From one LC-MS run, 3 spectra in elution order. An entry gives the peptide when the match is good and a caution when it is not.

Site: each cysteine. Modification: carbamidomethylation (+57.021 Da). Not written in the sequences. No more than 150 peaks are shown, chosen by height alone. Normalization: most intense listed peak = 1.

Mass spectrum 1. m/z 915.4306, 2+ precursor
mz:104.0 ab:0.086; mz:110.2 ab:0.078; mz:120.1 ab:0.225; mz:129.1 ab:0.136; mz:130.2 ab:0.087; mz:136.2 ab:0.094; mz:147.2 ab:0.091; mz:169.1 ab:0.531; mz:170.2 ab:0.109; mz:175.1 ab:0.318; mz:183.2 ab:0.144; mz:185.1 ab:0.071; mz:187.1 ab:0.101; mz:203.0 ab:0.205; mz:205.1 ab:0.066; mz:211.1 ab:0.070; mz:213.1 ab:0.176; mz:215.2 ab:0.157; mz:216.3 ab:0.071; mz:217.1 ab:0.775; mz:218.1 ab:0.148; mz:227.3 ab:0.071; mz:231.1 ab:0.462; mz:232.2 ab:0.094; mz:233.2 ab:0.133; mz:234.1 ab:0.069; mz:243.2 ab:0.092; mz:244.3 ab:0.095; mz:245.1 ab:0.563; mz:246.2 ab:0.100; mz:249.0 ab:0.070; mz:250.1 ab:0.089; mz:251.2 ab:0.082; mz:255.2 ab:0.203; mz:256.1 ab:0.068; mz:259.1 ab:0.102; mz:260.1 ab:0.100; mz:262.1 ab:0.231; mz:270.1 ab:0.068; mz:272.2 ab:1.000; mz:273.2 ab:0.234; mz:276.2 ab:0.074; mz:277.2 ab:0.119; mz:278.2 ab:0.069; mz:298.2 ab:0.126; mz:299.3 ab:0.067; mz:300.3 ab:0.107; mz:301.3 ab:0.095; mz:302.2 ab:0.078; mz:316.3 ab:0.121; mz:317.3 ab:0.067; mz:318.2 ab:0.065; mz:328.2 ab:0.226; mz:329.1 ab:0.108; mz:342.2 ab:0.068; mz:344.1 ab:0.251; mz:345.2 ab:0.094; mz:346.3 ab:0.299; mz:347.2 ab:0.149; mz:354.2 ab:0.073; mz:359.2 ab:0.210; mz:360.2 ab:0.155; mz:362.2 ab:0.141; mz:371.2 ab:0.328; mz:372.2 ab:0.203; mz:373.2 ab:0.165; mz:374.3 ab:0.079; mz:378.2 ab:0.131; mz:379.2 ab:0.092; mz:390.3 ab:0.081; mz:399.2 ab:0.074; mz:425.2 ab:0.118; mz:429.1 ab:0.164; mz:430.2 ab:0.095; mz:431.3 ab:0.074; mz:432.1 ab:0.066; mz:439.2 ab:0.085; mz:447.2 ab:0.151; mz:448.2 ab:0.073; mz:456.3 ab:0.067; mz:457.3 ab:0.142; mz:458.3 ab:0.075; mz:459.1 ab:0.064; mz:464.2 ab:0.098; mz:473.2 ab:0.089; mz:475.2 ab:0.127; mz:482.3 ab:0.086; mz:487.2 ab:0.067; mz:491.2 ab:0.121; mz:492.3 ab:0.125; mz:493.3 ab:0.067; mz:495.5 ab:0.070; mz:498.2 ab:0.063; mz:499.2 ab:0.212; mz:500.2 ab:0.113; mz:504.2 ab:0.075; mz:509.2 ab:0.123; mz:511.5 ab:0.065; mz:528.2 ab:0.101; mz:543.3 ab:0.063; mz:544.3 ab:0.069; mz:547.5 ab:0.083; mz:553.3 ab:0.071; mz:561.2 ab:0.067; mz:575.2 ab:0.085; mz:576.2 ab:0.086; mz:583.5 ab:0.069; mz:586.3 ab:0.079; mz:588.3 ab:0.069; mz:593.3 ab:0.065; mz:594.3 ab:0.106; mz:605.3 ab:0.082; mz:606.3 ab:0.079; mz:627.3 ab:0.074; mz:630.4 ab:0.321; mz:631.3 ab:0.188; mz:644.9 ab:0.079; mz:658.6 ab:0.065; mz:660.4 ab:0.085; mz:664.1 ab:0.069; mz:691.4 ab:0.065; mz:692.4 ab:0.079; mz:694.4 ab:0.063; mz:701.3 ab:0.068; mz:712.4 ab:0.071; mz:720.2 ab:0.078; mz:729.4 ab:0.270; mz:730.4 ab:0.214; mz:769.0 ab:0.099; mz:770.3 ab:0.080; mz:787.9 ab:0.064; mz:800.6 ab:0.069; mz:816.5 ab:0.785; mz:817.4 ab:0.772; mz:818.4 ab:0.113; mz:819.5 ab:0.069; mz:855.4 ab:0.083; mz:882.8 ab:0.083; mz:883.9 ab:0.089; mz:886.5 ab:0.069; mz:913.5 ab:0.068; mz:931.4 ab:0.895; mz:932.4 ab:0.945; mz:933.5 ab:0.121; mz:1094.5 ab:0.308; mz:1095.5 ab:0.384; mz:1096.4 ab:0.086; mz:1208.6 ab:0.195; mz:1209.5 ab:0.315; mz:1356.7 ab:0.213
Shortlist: {"LMTEFNYN(+0.98)SVMQVPR": "90%", "LMTEFNYNSVMQ(+0.98)VPR": "5%"}
Same sequence; the site is what is uncertain.
Peaks accounted for for the first candidate: 175.1 y(1), 272.2 y(2), 371.2 y(3), 499.2 y(4), 630.4 y(5), 729.4 y(6), 816.5 y(7), 931.4 y(8), 1094.5 y(9), 1208.6 y(10), 245.1 b(2), 346.3 b(3), 475.2 b(4), 255.2 y(2)-17, 354.2 y(3)-17, 712.4 y(6)-17, 227.3 b(2)-18, 328.2 b(3)-18, 217.1 a(2), 447.2 a(4), 594.3 a(5), 457.3 b(4)-18 or y(8)-18^2, 104.0 imm(M), 120.1 imm(F), 136.2 imm(Y)

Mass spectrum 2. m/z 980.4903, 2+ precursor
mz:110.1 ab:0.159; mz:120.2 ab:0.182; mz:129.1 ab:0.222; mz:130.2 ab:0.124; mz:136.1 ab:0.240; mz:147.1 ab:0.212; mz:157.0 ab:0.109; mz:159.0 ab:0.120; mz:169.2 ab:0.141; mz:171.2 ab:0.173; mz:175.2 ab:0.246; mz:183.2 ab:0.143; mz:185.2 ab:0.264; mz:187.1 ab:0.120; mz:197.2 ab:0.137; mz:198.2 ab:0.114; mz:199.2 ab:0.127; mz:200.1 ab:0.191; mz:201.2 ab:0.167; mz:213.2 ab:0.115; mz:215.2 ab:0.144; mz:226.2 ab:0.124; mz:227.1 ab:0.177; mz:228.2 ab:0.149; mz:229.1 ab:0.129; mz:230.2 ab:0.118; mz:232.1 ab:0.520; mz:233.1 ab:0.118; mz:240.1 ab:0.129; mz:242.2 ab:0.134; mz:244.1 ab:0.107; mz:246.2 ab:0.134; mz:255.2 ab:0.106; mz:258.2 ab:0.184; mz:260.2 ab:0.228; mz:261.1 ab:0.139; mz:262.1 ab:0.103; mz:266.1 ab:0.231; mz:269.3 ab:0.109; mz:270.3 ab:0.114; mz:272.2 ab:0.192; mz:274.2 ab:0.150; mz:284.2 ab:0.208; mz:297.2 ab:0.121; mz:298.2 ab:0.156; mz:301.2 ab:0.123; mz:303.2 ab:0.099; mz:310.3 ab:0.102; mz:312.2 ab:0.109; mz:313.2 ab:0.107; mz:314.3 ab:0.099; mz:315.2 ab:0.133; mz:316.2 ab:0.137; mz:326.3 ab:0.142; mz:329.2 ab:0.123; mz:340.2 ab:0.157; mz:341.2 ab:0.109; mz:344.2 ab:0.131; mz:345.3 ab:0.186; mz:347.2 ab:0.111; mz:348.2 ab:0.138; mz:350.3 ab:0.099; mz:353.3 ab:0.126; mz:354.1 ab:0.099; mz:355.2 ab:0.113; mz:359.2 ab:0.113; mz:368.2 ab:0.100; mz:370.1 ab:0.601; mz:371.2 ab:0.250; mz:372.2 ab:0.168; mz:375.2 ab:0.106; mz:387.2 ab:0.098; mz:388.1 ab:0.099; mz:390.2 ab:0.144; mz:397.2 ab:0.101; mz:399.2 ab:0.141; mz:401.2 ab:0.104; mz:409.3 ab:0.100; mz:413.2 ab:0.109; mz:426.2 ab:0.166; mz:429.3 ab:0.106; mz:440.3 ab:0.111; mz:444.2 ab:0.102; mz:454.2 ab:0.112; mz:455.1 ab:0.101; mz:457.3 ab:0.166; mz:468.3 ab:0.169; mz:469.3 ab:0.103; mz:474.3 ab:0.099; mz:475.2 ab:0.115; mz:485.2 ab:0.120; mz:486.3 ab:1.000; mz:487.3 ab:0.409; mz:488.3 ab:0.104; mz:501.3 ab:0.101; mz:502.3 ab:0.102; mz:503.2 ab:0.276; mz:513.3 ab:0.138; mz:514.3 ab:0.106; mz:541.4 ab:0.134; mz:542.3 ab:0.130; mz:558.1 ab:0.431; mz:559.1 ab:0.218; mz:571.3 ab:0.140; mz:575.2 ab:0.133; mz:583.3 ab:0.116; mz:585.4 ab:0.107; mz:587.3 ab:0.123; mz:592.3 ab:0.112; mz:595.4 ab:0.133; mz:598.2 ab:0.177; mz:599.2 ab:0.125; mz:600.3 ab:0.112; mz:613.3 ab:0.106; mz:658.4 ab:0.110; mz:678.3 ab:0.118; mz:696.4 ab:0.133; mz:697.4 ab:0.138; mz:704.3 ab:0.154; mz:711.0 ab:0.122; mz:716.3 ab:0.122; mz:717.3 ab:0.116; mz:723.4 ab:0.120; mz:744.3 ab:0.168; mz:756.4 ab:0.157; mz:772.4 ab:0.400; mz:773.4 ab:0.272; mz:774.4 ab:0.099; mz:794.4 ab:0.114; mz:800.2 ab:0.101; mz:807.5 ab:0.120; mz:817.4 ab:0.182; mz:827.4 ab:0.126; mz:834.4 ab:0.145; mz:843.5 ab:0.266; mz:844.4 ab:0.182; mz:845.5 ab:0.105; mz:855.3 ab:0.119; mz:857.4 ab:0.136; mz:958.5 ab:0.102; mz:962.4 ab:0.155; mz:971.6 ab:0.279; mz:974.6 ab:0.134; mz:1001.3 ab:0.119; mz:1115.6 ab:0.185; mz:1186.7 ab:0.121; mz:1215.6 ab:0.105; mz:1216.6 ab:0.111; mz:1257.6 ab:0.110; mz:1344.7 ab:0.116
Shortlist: {"STSNILSAANALIENNN(+0.98)GR": "95%"}
Peaks accounted for: 175.2 y(1), 232.1 y(2), 347.2 y(3), 575.2 y(5), 704.3 y(6), 817.4 y(7), 1115.6 y(10), 1186.7 y(11), 1257.6 y(12), 1344.7 y(13), 390.2 b(4), 503.2 b(5), 329.2 y(3)-18, 258.2 b(3)-18, 485.2 b(5)-18, 486.3 b(5)-17, 756.4 b(8)-18, 827.4 b(9)-18, 475.2 a(5), 558.1 y(10)^2 or y(5)-17, 971.6 parent-18^2, 487.3 b(5)-17+i

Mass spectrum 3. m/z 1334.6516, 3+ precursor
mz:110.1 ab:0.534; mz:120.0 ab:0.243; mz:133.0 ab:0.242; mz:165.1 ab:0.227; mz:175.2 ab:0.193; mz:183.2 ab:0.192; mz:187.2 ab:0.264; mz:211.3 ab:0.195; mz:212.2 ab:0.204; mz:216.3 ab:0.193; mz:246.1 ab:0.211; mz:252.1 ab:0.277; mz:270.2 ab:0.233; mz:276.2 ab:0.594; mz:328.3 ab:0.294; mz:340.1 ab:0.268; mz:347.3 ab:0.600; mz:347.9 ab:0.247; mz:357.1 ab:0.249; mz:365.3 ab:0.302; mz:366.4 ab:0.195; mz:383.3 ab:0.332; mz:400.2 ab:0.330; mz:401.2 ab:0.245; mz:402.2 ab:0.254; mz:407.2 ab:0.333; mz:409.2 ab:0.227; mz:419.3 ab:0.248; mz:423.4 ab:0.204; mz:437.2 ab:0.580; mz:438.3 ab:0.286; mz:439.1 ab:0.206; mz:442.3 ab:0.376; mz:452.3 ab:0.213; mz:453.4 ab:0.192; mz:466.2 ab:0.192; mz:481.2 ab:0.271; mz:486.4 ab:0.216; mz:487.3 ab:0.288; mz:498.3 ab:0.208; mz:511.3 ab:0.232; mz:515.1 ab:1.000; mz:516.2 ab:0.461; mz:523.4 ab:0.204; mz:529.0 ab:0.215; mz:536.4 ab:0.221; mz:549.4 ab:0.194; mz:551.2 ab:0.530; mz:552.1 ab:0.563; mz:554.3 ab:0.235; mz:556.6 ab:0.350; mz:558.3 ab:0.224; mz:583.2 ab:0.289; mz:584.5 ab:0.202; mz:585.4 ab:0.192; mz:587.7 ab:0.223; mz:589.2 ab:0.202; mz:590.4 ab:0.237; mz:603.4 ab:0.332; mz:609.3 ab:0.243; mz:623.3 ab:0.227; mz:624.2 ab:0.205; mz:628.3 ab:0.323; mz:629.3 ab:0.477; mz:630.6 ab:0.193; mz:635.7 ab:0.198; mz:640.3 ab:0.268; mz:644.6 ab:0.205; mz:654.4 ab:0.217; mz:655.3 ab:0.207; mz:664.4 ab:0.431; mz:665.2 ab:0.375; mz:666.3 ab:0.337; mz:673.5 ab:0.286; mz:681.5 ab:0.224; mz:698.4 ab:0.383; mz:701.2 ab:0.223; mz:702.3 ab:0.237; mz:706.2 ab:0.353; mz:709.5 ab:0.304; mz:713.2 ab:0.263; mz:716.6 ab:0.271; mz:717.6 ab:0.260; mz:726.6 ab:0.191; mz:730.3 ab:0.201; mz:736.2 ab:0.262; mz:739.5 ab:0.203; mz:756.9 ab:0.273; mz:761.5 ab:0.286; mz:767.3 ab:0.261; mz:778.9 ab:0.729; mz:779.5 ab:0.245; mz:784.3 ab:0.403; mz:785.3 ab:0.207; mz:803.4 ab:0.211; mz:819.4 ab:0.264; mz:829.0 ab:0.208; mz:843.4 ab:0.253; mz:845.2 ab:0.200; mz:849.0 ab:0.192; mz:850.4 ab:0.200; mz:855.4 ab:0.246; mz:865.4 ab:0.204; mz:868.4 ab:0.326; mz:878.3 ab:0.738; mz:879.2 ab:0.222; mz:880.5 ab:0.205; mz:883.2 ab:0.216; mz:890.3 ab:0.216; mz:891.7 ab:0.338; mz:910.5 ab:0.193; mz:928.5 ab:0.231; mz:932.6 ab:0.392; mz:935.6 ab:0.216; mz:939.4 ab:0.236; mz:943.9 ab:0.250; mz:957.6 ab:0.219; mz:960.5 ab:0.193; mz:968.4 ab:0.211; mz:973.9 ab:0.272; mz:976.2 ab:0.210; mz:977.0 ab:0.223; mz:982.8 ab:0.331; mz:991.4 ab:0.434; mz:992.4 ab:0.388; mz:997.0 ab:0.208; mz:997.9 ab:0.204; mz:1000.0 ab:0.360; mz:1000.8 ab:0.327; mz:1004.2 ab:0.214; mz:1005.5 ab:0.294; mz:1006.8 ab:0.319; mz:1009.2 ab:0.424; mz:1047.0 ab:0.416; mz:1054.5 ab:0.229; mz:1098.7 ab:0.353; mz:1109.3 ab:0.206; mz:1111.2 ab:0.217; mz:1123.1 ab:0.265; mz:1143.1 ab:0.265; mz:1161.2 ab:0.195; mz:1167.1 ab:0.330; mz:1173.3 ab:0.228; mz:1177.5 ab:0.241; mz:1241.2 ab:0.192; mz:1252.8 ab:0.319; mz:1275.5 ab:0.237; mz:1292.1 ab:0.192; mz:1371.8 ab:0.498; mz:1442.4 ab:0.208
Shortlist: {"FQ(+0.98)AANLQVHNIYAEYVHFADLNAPLNDSEQAQLTR": "35%", "FQAAN(+0.98)LQVHNIYAEYVHFADLNAPLNDSEQAQLTR": "10%", "none of these": "55%"}
Same sequence; the site is what is uncertain.
Peaks accounted for for the first candidate: 175.2 y(1), 276.2 y(2), 932.6 y(8), 1371.8 y(12), 928.5 y(17)^2, 868.4 y(23)^3, 419.3 b(4), 1167.1 b(20)^2, 402.2 b(4)-17, 855.4 b(8)-18, 716.6 y(6) or b(18)^3, 110.1 imm(H)

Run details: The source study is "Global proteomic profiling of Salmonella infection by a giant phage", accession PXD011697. The sample: organism: Salmonella enterica serovar Typhimurium; material: cells; medium: M9CA medium with glucose. The enzyme used for digestion was trypsin. Measured on Orbitrap Fusion Lumos. MS2 resolution: low (0.5 m/z tolerance).